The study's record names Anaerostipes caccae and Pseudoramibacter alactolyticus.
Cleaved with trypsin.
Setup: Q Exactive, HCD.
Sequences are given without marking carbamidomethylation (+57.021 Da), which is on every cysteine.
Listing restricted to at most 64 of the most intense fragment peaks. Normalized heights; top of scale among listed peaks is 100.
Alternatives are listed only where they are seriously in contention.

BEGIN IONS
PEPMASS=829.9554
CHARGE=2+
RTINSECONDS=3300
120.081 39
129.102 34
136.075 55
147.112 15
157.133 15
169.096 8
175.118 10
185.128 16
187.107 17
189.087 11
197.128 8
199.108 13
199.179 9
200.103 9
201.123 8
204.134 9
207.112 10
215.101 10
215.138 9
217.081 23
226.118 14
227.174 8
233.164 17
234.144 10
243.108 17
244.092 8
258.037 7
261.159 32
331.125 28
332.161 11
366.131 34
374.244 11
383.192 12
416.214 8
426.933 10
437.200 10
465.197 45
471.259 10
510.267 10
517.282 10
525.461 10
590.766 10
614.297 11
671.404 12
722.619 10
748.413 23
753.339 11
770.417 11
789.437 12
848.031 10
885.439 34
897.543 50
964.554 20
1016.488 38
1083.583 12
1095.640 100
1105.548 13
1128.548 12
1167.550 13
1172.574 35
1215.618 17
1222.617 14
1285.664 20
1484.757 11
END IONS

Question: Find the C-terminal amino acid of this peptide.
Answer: Arginine, symbol R.

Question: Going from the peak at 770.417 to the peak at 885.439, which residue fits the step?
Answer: Here the gap is 115.022, a match for asparagine (N) with deamidation with its residue mass of 115.027.

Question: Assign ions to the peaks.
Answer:
  175.118 y1 +R
  471.259 y4 +AQP
  770.417 y7 +DAI
  885.439 y8 +N[Deamidated]
  1016.488 y9 +M
  1172.574 y11 +GV
  1285.664 y12 +L
  261.159 b2 +LF
  374.244 b3 +I
  1484.757 b14
  233.164 a2
  120.081 immonium F

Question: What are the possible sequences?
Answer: LFILGVMN[Deamidated]DAIAQPR
Estimated confidence: firm
Other possibilities: nothing close

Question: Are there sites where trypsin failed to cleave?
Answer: None present.